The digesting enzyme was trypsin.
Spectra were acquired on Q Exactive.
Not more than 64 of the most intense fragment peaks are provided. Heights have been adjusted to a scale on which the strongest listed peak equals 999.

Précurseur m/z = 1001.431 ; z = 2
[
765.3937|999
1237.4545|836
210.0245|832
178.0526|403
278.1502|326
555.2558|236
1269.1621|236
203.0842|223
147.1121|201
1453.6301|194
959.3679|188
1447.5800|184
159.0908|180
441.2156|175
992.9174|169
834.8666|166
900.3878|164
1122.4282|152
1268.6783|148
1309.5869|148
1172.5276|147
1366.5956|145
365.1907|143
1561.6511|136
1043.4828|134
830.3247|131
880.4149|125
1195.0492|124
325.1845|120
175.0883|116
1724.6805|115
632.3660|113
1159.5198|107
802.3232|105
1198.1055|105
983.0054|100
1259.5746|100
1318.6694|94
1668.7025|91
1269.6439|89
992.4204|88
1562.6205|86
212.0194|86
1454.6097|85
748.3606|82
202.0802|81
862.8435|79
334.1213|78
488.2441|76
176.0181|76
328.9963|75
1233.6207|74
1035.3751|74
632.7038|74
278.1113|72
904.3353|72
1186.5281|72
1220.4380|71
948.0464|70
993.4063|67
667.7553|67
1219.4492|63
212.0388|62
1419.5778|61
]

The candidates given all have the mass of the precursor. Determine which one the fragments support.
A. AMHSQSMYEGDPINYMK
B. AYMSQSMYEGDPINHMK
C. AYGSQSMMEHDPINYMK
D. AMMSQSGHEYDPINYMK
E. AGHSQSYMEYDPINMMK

Candidate D.

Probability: 0.99
Labelled peaks:
147.1121  y1
278.1502  y2
441.2156  y3
555.2558  y4
765.3937  y6
880.4149  y7
1043.4828  y8
1172.5276  y9
1309.5869  y10
1366.5956  y11
1453.6301  y12
1668.7025  y14
834.8666  y14++
900.3878  y15++
203.0842  b2
334.1213  b3
830.3247  b8
959.3679  b9
1122.4282  b10
1237.4545  b11
667.7553  b12++
1447.5800  b13
1561.6511  b14
1724.6805  b15
862.8435  b15++
748.3606  y6-NH3
1219.4492  b11-H2O
1220.4380  b11-NH3
175.0883  a2
992.4204  prec-H2O++
992.9174  prec-NH3++
278.1113  internal NY
325.1845  internal PIN
488.2441  internal PINY